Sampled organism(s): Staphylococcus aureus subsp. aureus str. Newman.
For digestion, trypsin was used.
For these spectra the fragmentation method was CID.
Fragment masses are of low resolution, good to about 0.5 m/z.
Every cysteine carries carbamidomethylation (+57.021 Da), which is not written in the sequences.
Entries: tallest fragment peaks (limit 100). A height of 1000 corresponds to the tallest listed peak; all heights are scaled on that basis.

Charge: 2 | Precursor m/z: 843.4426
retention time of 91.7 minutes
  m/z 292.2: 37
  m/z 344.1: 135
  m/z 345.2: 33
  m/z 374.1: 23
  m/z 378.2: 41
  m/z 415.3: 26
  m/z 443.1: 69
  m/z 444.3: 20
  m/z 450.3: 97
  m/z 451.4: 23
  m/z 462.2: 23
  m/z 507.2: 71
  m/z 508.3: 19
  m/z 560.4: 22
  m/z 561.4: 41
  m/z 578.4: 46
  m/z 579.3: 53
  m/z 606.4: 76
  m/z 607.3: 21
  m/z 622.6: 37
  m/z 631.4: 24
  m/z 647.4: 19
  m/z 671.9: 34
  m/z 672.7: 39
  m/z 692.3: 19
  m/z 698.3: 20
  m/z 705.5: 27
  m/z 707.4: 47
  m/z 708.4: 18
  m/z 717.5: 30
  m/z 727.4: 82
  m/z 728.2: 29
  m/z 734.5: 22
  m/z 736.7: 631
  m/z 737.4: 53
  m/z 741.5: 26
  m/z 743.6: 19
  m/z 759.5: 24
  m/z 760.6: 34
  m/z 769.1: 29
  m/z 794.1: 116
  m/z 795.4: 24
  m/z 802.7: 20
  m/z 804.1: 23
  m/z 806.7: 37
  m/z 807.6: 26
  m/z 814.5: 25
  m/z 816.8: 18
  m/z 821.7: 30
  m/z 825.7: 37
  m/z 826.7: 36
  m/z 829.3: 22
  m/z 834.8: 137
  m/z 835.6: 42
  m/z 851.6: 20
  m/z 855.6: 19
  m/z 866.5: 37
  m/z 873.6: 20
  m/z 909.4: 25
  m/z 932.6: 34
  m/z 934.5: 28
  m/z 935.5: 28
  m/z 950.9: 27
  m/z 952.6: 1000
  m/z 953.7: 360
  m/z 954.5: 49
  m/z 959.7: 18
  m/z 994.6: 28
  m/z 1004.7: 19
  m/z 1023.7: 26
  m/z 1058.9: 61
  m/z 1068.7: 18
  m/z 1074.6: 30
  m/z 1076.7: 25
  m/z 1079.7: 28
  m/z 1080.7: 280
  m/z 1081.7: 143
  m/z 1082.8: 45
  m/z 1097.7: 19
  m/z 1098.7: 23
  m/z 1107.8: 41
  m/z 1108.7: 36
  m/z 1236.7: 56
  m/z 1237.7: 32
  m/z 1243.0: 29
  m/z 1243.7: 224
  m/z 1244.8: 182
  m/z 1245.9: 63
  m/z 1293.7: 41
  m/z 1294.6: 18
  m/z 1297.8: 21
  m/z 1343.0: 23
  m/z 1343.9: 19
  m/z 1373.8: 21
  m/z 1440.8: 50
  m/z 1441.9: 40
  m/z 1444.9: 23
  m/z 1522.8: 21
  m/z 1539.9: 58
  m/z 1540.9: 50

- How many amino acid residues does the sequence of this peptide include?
  Number of residues: 14.

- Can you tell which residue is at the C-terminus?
  Lysine (K)

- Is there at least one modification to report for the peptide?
  The answer is no.

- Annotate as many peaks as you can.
  344.1 -> b3, 415.3 -> a4, 450.3 -> y4, 451.4 -> y4 iso1, 561.4 -> y5-H2O, 579.3 -> y5, 606.4 -> b5, 607.3 -> b5 iso1, 671.9 -> y11^2, 717.5 -> b6-NH3, 727.4 -> y12-H2O^2, 734.5 -> b6, 736.7 -> y12^2, 794.1 -> y13^2, 814.5 -> b7-NH3, 834.8 -> parent-H2O^2, 934.5 -> y8-H2O, 935.5 -> y8-NH3, 952.6 -> y8, 953.7 -> y8 iso1, 994.6 -> b8, 1080.7 -> y9, 1081.7 -> y9 iso1, 1236.7 -> b10, 1237.7 -> b10 iso1, 1243.7 -> y10, 1244.8 -> y10 iso1, 1293.7 -> b11, 1294.6 -> b11 iso1, 1440.8 -> b12, 1441.9 -> b12 iso1, 1522.8 -> b13-NH3, 1539.9 -> b13, 1540.9 -> b13 iso1

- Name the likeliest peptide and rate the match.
  VDEVYKPYIEGFVK - 99%

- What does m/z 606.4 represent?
  You are looking at b5 at m/z 606.4, which corresponds to the first 5 residues (VDEVY), charge 1+.

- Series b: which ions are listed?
  b3, b5, b6, b8, b10, b11, b12 and b13.

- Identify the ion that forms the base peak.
  m/z 952.6 is identified as y8, representing the last 8 residues (PYIEGFVK), charge 1+.